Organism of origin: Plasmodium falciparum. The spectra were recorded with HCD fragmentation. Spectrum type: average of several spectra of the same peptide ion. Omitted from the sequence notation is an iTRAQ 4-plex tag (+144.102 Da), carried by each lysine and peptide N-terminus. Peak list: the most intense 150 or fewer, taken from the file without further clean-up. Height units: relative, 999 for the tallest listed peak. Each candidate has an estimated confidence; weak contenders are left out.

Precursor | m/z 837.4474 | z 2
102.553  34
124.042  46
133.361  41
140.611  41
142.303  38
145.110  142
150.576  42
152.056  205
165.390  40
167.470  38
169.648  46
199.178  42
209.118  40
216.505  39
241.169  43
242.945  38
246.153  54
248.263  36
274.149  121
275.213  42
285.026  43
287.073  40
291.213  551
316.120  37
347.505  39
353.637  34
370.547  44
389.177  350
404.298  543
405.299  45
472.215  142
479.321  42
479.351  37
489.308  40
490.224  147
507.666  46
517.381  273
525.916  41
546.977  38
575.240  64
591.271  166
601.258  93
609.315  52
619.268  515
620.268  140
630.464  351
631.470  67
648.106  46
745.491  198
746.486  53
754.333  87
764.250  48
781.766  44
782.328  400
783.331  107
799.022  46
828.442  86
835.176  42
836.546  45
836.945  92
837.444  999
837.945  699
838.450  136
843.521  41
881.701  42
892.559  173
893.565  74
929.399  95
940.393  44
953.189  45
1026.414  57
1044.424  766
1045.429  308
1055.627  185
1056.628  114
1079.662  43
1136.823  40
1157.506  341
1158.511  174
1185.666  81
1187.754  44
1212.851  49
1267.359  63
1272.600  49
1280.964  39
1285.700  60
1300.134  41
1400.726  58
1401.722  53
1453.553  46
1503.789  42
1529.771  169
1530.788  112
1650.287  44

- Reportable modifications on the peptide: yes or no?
  None to report.

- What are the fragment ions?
  145.11: whole tag
246.15: a1
274.15: b1
291.21: y1
389.18: b2
404.30: y2
405.30: y2 iso1
472.22: b3-18
490.22: b3
517.38: y3
591.27: a4
601.26: b4-18
619.27: b4
620.27: b4 iso1
630.46: y4
631.47: y4 iso1
745.49: y5
746.49: y5 iso1
754.33: a5
782.33: b5
783.33: b5 iso1
828.44: precursor-18^2
837.44: precursor^2
837.95: precursor^2 iso1
838.45: precursor^2 iso2
892.56: y6
893.57: y6 iso1
929.40: b6
1026.41: b7-18
1044.42: b7
1045.43: b7 iso1
1055.63: y7
1056.63: y7 iso1
1157.51: b8
1158.51: b8 iso1
1285.70: y9
1400.73: y10
1401.72: y10 iso1

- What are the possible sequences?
  EDTEYFDLLIK
Certainty: near certain

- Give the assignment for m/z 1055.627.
  The peak at m/z 1055.627 is y7: the last 7 residues (YFDLLIK), charge 1+.